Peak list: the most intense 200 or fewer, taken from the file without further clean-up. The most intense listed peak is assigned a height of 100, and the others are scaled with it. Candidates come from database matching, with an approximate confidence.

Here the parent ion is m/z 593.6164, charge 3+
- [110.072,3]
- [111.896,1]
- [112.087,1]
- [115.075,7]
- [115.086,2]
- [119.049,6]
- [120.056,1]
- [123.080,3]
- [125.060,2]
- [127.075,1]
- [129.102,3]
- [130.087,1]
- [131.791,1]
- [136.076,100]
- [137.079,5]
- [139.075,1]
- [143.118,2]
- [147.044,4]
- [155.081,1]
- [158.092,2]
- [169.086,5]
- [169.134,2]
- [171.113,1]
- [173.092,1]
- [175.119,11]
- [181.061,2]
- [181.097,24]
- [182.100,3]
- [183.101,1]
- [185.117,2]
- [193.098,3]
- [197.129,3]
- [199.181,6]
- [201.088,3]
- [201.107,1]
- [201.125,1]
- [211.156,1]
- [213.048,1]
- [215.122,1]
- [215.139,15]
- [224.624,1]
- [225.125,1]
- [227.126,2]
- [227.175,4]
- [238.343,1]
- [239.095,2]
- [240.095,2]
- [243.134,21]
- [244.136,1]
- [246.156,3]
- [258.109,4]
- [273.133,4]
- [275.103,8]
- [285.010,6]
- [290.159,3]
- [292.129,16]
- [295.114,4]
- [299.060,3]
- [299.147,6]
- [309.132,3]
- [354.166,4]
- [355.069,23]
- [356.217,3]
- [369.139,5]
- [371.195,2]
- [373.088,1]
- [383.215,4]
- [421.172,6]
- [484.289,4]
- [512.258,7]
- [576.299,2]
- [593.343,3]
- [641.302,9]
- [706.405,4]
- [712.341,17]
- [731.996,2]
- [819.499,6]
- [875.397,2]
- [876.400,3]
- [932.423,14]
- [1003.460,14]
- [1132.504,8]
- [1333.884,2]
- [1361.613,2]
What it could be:
1. YQELLEAGYAEEHAR [99%]
Mods: none
Molecular formula: C78H115N21O27
Precursor error: +0.1 ppm
Share of listed intensity explained: 61%
Bonds covered: 12 of 14
Protein: FAD-dependent thymidylate synthase (Synpcc7942_1044, Q31PE5)
Protein positions: 156-170
Protein's organism: Synechococcus elongatus
Order not fixed by the main ion series: Y1-Q2
What each peak is:
110.072 → H immonium
112.087 → R-NH3 immonium
136.076 → Y immonium
137.079 → Y immonium M+1
158.092 → y1-NH3
173.092 → EA-CO internal
175.119 → y1
199.181 → LL-CO internal
201.088 → EA internal
215.139 → EL-CO internal
225.125 → EL-H2O internal
227.175 → LL internal
243.134 → EL internal
244.136 → EL internal M+1
246.156 → y2
258.109 → QE internal
275.103 → b2-NH3
292.129 → b2
356.217 → ELL internal
371.195 → QEL internal
383.215 → y3
421.172 → b3
512.258 → y4
641.302 → y5
712.341 → y6
875.397 → y7
932.423 → y8
1003.460 → y9
1132.504 → y10

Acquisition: The sample was obtained from Synechococcus elongatus PCC 7942 = FACHB-805. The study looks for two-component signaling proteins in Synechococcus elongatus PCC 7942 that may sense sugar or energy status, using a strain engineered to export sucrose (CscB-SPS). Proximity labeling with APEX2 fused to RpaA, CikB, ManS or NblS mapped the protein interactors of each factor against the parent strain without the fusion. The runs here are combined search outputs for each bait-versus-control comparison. Experimental condition: strain: PCC 7942; material: cells; genotype: sucrose export strain (CscB-SPS); extract: streptavidin-enriched biotinylated proteins; comparison: RpaA-APEX2 bait versus parent strain without fusion. The enzyme used for digestion was trypsin. Source instrument: Q Exactive. The peak lists were processed by MaxQuant, which moves fragments of known charge to their 1+ m/z.